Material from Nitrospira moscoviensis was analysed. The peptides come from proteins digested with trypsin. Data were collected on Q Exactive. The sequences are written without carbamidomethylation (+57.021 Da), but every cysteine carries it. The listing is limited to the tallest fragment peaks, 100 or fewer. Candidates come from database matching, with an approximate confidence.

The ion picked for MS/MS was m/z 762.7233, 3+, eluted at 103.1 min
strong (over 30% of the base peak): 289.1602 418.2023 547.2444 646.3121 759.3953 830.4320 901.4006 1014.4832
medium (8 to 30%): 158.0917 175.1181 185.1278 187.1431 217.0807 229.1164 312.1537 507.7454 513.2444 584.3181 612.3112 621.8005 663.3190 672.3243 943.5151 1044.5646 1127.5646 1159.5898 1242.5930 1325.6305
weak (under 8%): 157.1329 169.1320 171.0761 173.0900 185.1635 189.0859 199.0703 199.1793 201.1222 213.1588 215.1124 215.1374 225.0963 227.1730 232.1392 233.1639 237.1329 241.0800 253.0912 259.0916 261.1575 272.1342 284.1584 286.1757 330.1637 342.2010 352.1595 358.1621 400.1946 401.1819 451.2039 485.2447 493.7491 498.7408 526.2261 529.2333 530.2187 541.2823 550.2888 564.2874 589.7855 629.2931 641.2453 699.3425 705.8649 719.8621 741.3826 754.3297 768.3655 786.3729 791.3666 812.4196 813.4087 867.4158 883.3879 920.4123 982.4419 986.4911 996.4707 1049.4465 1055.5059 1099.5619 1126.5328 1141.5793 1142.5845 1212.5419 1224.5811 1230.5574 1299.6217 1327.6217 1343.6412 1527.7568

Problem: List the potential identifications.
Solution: FLDHVSSDLLDTLALVEEGGR (secure)

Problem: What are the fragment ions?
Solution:
y1	175.1181
y2	232.1392
y3	289.1602
y4	418.2023
y5	547.2444
y6	646.3121
y7	759.3953
y8	830.4320
y9	943.5151
y10	1044.5646
y11	1159.5898
b2	261.1575
b4	513.2444
b5	612.3112
b6	699.3425
b7	786.3729
b8	901.4006
b8²⁺	451.2039
b9	1014.4832
b9²⁺	507.7454
b10	1127.5646
b10²⁺	564.2874
b11	1242.5930
b11²⁺	621.8005
b12	1343.6412
b12²⁺	672.3243
b14	1527.7568
y1-NH3	158.0917
y2-NH3	215.1124
y3-NH3	272.1342
y4-H2O	400.1946
y5-H2O	529.2333
y5-NH3	530.2187
y7-H2O	741.3826
y8-H2O	812.4196
y8-NH3	813.4087
y11-H2O	1141.5793
b7-H2O	768.3655
b8-H2O	883.3879
b9-H2O	996.4707
b9-H2O²⁺	498.7408
b11-H2O	1224.5811
b12-H2O	1325.6305
b12-H2O²⁺	663.3190
b13-H2O²⁺	719.8621
a2	233.1639
a4	485.2447
a5	584.3181
a9	986.4911
int(LA-CO)	157.1329
int(LA)	185.1278
int(LV-CO)	185.1635
int(TL-CO)	187.1431
int(DT-CO)	189.0859
int(DT-H2O)	199.0703
int(LL-CO)	199.1793
int(LD-CO)	201.1222
int(LV)	213.1588
int(TL)	215.1374
int(DT)	217.0807
int(DH-CO)	225.0963
int(LL)	227.1730
int(LD)	229.1164
int(HV)	237.1329
int(EE-H2O)	241.0800
int(DH)	253.0912
int(EE)	259.0916
int(TLA)	286.1757
int(LDT-H2O)	312.1537
int(LDT)	330.1637
int(DLL)	342.2010
int(DHV)	352.1595
int(VEE)	358.1621
y11-H2O+i	1142.5845